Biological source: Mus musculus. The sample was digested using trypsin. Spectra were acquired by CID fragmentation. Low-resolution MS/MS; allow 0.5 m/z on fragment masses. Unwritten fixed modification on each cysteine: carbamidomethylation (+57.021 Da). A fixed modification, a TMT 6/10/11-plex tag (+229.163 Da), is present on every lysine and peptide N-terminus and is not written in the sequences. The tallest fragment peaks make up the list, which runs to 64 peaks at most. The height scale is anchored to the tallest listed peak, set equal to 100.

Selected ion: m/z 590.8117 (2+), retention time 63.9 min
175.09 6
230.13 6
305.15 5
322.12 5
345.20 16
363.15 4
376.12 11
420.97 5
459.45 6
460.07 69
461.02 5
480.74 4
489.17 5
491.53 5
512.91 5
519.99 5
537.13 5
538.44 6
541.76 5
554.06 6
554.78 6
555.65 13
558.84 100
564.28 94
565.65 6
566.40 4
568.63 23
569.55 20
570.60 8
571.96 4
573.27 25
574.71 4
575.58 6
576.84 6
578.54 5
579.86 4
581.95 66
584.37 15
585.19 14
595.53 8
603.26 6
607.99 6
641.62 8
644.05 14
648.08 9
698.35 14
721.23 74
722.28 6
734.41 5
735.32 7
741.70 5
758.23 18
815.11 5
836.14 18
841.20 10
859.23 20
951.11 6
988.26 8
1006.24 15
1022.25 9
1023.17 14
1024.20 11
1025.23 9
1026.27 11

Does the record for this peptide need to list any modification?
No.

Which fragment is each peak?
m/z 175.09: y1 +R
m/z 322.12: y2 +F
m/z 537.13: y4 +NT
m/z 721.23: y6 +LA
m/z 836.14: y7 +D
m/z 345.20: b1 +D
m/z 460.07: b2 +D
m/z 573.27: b3 +L
m/z 644.05: b4 +A
m/z 758.23: b5 +N
m/z 859.23: b6 +T
m/z 1006.24: b7 +F
m/z 841.20: b6-H2O
m/z 988.26: b7-H2O
m/z 581.95: precursor-H2O²⁺
m/z 461.02: b2 iso1
m/z 722.28: y6 iso1

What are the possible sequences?
DDLANTFR
Assignment confidence: very strong, 99%

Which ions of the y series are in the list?
y1, y2, y4, y6 and y7.

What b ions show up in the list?
b1, b2, b3, b4, b5, b6 and b7.